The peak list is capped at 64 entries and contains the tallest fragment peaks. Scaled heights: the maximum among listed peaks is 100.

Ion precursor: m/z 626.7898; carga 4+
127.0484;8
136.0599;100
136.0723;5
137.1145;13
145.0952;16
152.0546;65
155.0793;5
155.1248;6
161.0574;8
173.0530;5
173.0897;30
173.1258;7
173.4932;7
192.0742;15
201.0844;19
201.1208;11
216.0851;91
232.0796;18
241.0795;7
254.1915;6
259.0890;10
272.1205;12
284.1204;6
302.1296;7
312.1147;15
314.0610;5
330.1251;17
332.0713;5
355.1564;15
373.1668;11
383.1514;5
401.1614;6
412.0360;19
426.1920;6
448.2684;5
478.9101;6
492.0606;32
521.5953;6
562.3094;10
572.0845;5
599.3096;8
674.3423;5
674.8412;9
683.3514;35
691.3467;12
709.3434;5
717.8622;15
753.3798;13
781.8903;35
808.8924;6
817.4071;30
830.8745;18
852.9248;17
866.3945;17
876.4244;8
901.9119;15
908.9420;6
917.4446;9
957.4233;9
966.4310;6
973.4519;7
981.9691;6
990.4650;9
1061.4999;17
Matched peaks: {"137.11": "y1-H2O", "155.12": "y1", "173.05": "b2", "254.19": "y2", "272.12": "b3", "284.12": "TAE-H2O internal", "302.13": "TAE internal", "312.11": "AEE-H2O internal", "330.13": "AEE internal", "355.16": "b4-H2O", "373.17": "b4", "401.16": "AEEA internal", "426.19": "b5-H2O", "448.27": "y4", "562.31": "y5", "599.31": "y11^2+", "674.84": "y13-NH3^2+", "683.35": "y13^2+", "691.35": "y6", "717.86": "y14-H3PO4^2+", "753.38": "y15-H3PO4^2+", "781.89": "y16-H3PO4^2+", "817.41": "y17-H3PO4^2+", "830.87": "y16^2+", "852.92": "y18-H3PO4^2+", "866.39": "y17^2+", "876.42": "y8", "901.91": "y18^2+", "917.44": "y19-H3PO4^2+", "957.42": "y19-H2O^2+", "966.43": "y19^2+", "973.45": "y9-NH3", "981.97": "y20-H3PO4^2+", "990.47": "y9", "1061.50": "y10"}
Candidates, best first:
#1 GDVTAEEAAGAS[Phospho]PAK[Label:13C(6)15N(2)]ANGQENGHVK[Label:13C(6)15N(2)]: 99%
Intensity explained: 45%
Bond coverage: 17 of 24
Protein: MARCKS-related protein (MARCKSL1, P49006)
Residues: 11-35
Organism: Homo sapiens
Neutral mass: 2503.130 Da
Residues whose order the peaks leave open: G1-D2, A5-E6, G10-S12, P13-A14, G18-Q19, G22-H23

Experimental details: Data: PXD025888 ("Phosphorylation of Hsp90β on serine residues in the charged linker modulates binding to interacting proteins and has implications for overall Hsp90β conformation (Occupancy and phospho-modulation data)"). The sample is from Homo sapiens. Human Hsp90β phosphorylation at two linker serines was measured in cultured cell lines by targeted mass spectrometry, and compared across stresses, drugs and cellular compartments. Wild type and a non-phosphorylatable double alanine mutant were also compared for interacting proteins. The instrument used was Orbitrap Fusion.